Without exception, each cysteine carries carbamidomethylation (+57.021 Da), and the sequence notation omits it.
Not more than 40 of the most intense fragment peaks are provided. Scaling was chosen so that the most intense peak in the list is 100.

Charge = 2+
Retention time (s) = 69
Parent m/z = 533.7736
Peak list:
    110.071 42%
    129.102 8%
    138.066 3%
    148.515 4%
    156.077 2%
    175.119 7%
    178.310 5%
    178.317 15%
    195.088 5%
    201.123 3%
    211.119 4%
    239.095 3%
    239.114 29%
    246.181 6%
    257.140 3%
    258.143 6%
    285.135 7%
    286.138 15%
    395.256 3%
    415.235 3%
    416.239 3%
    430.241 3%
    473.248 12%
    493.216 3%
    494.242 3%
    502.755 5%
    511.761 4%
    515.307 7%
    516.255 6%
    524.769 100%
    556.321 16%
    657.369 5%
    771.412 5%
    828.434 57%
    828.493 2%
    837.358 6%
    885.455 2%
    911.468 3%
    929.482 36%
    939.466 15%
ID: HTGNTPGQVR (99%)
PTMs: none
Monoisotopic mass: 1065.5316 Da
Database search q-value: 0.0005
Precursor neutral mass: 1065.533 Da
Cleavage: one end was not made by the enzyme
Residues the ladder does not order: P6-V9
Peak identities: 524.769 -> precursor-H2O++; 828.434 -> y8; 110.071 -> immonium H; 929.482 -> y9; 239.114 -> b2; 556.321 -> y5; 175.119 -> y1; 771.412 -> y7; 657.369 -> y6; 211.119 -> a2; 911.468 -> y9-H2O; 493.216 -> b5-H2O

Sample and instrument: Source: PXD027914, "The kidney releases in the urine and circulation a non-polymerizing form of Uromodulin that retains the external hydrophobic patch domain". Derived from Homo sapiens. The proteins underwent trypsin digestion. Note that fragmentation was by HCD.